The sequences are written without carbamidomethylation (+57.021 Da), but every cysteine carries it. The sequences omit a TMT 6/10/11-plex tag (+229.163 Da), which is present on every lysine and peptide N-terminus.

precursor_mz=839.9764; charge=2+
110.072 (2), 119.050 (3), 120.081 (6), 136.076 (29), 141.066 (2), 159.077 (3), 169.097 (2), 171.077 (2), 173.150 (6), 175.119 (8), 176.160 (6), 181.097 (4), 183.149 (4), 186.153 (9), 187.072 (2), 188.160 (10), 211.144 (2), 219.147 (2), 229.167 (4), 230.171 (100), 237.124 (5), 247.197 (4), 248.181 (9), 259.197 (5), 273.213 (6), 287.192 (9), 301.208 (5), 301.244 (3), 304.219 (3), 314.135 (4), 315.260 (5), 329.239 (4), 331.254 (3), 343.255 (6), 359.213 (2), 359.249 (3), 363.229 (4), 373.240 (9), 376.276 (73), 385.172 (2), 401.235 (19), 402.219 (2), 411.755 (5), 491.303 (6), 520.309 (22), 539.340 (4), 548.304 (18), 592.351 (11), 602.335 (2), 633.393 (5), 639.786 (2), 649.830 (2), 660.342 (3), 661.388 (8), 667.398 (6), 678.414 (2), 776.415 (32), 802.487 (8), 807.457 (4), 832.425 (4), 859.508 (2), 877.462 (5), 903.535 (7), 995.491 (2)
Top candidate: GNFLDTPITDK
Match confidence: 0.99
Modifications: only the fixed ones
Chemical formula: C70[13C]8H125N15[15N]2O23
Calculated mass: 1677.9343 Da
Mass error: +2.3 ppm
Explained intensity: 64%
Backbone bonds with an ion: 9 of 10
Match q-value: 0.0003
Species: Emiliania huxleyi
Observed mass: 1677.938 Da
Peak identities: 120.081 (imm. F), 183.149 (internal PI-CO), 211.144 (internal PI), 230.171 (whole tag), 259.197 (a1), 287.192 (b1), 314.135 (internal DTP), 359.249 (y1-NH3), 373.240 (a2), 376.276 (y1), 401.235 (b2), 491.303 (y2), 520.309 (a3), 548.304 (b3), 592.351 (y3), 633.393 (a4), 661.388 (b4), 776.415 (b5), 802.487 (y5), 877.462 (b6), 903.535 (y6)

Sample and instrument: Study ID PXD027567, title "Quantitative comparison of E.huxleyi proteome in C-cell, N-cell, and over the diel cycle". The sample was taken from Emiliania huxleyi. Digestion was done with trypsin. Acquisition details: instrument Q Exactive HF, fragmentation HCD.